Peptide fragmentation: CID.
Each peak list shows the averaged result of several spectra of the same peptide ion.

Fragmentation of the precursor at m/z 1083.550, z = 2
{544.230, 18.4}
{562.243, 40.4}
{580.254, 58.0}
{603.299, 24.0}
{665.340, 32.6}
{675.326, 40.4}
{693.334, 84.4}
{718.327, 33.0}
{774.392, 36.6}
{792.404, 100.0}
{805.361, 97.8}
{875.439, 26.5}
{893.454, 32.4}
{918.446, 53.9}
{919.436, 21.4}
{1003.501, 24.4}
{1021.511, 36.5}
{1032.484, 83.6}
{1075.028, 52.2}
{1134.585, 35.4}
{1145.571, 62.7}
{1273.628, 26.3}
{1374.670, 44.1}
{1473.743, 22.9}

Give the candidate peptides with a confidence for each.
LSYSEIVTQLNLSDDDVVR [99%]

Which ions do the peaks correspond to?
mz,ion
792.404,b7
805.361,y7
693.334,b6
1032.484,y9
1145.571,y10
580.254,b5
918.446,y8
1075.028,precursor-NH3²⁺
1374.670,y12
562.243,b5-H2O
675.326,b6-H2O
774.392,b7-H2O
1021.511,b9
1134.585,b10
718.327,y6
665.340,a6
893.454,b8
875.439,b8-H2O
1273.628,y11
1003.501,b9-H2O
603.299,y5
1473.743,y13
919.436,y8 M+1

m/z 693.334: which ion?
m/z 693.334 represents b6, namely the first 6 residues (LSYSEI), charge 1+.

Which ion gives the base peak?
m/z 792.404 is labelled b7, which refers to the first 7 residues (LSYSEIV), charge 1+.

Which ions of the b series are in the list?
b5, b6, b7, b8, b9 and b10.

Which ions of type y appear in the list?
y5, y6, y7, y8, y9, y10, y11, y12 and y13.